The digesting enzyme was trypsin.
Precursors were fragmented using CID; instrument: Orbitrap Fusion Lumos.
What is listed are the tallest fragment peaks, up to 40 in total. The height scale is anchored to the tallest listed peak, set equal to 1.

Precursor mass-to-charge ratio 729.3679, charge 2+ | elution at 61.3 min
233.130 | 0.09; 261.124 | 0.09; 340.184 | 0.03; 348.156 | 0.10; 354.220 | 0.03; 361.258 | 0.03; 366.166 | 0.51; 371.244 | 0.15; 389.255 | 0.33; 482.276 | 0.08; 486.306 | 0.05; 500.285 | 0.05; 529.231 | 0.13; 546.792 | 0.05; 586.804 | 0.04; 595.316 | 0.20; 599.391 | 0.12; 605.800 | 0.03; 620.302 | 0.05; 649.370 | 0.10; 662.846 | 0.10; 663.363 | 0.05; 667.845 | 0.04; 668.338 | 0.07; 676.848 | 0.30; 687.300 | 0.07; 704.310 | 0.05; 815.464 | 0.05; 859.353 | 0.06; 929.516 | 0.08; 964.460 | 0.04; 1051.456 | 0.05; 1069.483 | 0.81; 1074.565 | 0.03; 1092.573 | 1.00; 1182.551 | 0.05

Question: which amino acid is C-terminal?
Serine, i.e. S.

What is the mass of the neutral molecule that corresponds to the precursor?
1456.721 Da, calculated as (m/z − 1.00728) × 2.

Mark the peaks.
mz,ion
233.130,int(YP-28)
261.124,int(YP)
340.184,int(PLE)
348.156,y3-18
361.258,a3
366.166,y3
371.244,b3-18
389.255,b3
486.306,b4
529.231,y4
546.792,b9^2+
586.804,b10-17^2+
595.316,b10^2+
599.391,b5
667.845,b11-18^2+
668.338,b11-17^2+
676.848,b11^2+
815.464,b7
859.353,y7
929.516,b8
1069.483,y9
1074.565,b9-18
1092.573,b9

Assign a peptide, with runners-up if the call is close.
KFLPLESNYPYS - 99%

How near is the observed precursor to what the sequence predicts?
We calculate m/z 729.3692, so the error is -1.8 ppm.